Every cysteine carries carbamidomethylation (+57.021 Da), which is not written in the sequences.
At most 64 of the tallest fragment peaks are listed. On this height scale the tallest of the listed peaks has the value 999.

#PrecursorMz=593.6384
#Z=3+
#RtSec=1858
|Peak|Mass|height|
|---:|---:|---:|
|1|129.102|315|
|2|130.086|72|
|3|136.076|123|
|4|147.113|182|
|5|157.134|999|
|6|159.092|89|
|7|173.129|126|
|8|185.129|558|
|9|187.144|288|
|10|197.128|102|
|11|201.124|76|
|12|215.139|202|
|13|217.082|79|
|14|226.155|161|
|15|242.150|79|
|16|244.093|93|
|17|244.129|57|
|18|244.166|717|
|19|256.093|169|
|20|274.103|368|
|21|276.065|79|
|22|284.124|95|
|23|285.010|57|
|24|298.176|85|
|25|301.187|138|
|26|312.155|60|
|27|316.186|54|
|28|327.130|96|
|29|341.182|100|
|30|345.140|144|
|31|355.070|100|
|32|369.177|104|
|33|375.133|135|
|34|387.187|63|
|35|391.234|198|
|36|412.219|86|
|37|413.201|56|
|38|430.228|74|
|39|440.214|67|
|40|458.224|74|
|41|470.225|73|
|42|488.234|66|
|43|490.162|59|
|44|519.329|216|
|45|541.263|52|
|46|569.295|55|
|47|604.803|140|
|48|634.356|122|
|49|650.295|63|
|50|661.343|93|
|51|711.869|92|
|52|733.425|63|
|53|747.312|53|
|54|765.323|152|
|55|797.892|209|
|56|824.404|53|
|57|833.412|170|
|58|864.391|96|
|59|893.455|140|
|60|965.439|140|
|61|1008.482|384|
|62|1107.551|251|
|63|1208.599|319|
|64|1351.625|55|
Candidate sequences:
1) LAGDTLTVDCVDKFPK - 99%
Chemical formula: C78H127N19O26S
Explained intensity: 81%
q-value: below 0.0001
Protein: 2,3,4,5-tetrahydropyridine-2,6-dicarboxylate N-succinyltransferase (dapD, B6EGE4)
Location: 163-178
Precursor neutral mass: 1777.893 Da
Order taken from the database: none
Fragment assignments: 157.13 a_2; 244.17 y_2; 185.13 b_2; 1008.48 y_8; 274.10 int GDT; 1208.60 y_10; 129.10 y_1-H2O; 187.14 int TL-CO; 1107.55 y_9; 519.33 y_4; 797.89 y_14++; 215.14 int TL; 391.23 y_3; 147.11 y_1; 833.41 y_15++; 256.09 int GDT-H2O; 226.16 y_2-H2O; 345.14 int AGDT; 893.46 y_7; 604.80 y_10++; 375.13 int VDC; 173.13 int TV-CO; 634.36 y_5; 197.13 int TL-H2O; 661.34 y_11++; 244.09 int AGD; 711.87 y_12++; 298.18 int TLT-H2O; 276.07 int DC; 217.08 int DT; 242.15 b_3; 201.12 int TV; 430.23 a_5; 458.22 b_5; 130.09 y_1-NH3; 440.21 b_5-H2O; 387.19 int GDTL; 733.43 y_6; 490.16 int DCVD; 244.13 int DK; 316.19 int TLT; 824.40 y_15-H2O++

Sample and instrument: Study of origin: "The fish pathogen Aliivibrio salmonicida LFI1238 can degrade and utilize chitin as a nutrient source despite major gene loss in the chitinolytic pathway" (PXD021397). Source species: Aliivibrio salmonicida LFI1238. Sample conditions: strain: LFI1238; medium: minimal medium with 1% beta-chitin as sole carbon source; time: mid-exponential phase. The protease used was trypsin. The spectra come from Q Exactive, and fragmentation was by HCD.